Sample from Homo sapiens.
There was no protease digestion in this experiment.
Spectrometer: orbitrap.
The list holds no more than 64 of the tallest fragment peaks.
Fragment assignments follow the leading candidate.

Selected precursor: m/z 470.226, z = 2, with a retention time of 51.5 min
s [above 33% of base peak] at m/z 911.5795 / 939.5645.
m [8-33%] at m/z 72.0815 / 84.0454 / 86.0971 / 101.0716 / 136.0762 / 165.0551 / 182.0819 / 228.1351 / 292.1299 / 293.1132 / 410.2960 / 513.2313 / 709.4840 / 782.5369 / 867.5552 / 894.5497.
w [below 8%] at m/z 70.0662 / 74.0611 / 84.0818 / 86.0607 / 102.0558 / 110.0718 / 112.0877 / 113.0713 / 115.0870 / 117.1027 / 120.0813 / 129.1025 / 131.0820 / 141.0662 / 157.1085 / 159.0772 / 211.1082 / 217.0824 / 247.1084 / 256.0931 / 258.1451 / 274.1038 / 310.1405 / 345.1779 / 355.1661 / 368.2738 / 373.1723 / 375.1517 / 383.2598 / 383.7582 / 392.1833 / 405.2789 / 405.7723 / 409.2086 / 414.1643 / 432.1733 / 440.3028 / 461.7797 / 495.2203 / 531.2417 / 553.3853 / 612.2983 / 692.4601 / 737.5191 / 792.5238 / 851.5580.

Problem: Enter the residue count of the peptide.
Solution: Length: 9 residues.

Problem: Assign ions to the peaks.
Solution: y1 +Y at 182.0819; y2 +Q at 310.1405; y3 +V at 409.2086; b2 +GT at 159.0772; b3 +D at 274.1038; b4 +T at 375.1517; b5 +G at 432.1733; b6 +V at 531.2417; y2-H2O at 292.1299; y2-NH3 at 293.1132; y3-NH3 at 392.1833; b2-H2O at 141.0662; b3-H2O at 256.0931; b5-H2O at 414.1643; b6-H2O at 513.2313; b7-H2O at 612.2983; a2 at 131.0820; int TGV at 258.1451; int DTGV at 373.1723; V immonium at 72.0815; T immonium at 74.0611; Q-NH3 immonium at 84.0454; Q immonium at 101.0716; Y immonium at 136.0762

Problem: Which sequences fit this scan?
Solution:
1. GTDTGVVQY (confidence 0.99)

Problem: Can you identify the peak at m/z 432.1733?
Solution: The peak at m/z 432.1733 belongs to b5, i.e. the first 5 residues (GTDTG), charge 1+.

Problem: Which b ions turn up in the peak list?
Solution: b2, b3, b4, b5 and b6.